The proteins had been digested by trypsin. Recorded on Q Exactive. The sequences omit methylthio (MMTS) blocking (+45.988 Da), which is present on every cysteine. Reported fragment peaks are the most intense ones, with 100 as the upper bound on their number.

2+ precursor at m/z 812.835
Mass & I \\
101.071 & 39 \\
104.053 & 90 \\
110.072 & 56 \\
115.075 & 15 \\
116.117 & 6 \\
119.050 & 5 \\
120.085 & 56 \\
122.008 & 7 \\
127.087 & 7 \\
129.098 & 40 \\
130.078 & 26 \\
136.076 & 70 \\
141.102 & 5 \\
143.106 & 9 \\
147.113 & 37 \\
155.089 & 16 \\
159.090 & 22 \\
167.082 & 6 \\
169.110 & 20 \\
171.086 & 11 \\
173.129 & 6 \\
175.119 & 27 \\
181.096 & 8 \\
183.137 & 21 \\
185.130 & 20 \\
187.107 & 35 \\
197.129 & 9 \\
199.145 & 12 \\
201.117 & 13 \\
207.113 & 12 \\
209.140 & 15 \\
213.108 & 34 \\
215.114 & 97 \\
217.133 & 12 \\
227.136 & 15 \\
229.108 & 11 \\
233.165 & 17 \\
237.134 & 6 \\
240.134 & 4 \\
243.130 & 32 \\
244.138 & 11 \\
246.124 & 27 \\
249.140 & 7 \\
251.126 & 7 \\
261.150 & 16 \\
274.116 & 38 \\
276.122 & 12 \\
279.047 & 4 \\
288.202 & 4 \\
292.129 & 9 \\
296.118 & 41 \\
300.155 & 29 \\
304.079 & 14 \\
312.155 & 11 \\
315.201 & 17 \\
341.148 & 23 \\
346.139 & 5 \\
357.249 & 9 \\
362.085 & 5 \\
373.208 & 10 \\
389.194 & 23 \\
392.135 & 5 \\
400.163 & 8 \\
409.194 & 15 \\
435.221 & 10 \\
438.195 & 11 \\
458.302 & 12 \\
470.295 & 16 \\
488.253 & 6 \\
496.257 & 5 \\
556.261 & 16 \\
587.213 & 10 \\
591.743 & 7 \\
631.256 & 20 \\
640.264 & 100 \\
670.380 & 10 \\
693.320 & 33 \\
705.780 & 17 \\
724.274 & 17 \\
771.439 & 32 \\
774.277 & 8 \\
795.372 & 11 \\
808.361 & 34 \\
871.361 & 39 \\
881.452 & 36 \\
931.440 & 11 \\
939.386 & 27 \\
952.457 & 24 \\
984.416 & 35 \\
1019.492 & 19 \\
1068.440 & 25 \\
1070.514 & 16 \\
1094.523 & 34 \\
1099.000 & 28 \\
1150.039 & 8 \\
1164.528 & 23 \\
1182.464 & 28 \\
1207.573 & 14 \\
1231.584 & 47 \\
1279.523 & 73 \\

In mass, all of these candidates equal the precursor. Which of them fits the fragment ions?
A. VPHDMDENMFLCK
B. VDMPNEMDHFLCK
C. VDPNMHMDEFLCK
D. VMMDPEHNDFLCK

Selected: B, VDMPNEMDHFLCK.

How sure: 0.99
Peak annotations: 104.053 -> imm(M) | 110.072 -> imm(H) | 147.113 -> y1 | 187.107 -> a2 | 346.139 -> b3 | 400.163 -> int DHF | 409.194 -> y3 | 556.261 -> y4 | 587.213 -> int PNEMD | 591.743 -> y9++ | 631.256 -> y10-H2O++ | 640.264 -> y10++ | 693.320 -> y5 | 705.780 -> y11++ | 724.274 -> int PNEMDH | 808.361 -> y6 | 939.386 -> y7 | 1068.440 -> y8 | 1182.464 -> y9 | 1279.523 -> y10